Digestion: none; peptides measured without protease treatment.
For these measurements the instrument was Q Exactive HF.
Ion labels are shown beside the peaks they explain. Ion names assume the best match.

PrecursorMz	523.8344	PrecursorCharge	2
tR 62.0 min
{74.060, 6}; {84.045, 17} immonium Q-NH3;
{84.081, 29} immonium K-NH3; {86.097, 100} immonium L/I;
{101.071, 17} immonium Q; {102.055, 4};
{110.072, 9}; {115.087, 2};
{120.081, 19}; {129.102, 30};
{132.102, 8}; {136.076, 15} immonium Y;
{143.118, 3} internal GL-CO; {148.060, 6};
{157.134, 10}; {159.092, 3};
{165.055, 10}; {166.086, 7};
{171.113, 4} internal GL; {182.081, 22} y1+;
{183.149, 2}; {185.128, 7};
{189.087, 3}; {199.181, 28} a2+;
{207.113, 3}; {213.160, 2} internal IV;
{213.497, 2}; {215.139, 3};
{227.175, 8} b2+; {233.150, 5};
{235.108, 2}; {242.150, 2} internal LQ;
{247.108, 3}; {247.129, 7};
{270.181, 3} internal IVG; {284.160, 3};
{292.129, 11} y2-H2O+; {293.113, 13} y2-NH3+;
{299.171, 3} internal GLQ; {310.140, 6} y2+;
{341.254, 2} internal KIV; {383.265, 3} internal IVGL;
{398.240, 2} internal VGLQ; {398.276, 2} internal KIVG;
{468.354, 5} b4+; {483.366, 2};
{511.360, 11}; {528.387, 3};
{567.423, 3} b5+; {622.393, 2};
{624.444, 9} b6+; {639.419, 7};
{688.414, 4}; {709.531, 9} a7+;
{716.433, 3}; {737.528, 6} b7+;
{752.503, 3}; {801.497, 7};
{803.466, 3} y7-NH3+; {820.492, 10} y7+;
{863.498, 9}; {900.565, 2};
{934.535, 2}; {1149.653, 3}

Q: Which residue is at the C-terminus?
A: Residue: tyrosine (Y).

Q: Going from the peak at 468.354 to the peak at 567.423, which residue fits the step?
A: A gap of 99.069 fits valine (V), residue mass 99.068.

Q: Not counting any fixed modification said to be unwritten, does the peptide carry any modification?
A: Negative.

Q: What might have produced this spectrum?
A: IIKIVGLQY
Confidence: confident
Looks chimeric with: LAFSRLIVE [z=2] - 148.060: y1+, 185.128: b2+, 247.129: y2+, 688.414: b6+, 716.433: y6+, 801.497: b7+, 863.498: y7+, 900.565: b8+, 934.535: y8+